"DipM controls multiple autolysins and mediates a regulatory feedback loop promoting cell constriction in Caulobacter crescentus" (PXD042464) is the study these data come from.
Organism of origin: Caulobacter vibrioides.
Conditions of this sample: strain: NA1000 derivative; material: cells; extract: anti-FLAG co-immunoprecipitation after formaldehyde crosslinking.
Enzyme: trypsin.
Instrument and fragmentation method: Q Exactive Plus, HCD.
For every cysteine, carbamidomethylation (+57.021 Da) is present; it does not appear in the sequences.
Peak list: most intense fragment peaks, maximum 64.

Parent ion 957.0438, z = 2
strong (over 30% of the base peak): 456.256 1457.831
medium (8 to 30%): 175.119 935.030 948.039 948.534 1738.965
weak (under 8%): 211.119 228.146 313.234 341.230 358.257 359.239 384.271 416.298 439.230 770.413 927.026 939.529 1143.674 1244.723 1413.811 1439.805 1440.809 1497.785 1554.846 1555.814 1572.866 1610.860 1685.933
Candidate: ARLN(deam)GGVTPLTLSSELKR - very likely, 90%
Theoretical neutral mass: 1912.0742 Da
Precursor error: -0.6 ppm
Explained intensity: 91%
Backbone bonds with an ion: 8 of 17
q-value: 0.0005
Taxon: Caulobacter vibrioides
Neutral mass: 1912.073 Da
Annotation: y1 175.119, b2-NH3 211.119, b2 228.146, a3 313.234, b3 341.230, y3 416.298, b4-NH3 439.230, b4 456.256, b8 770.413, prec-H2O²⁺ 948.039, prec-NH3²⁺ 948.534, y10 1143.674, y11 1244.723, y14-H2O 1439.805, y14-NH3 1440.809, y14 1457.831, b15 1497.785, y15-H2O 1554.846, y15-NH3 1555.814, y15 1572.866, b16 1610.860, y16 1685.933, b17 1738.965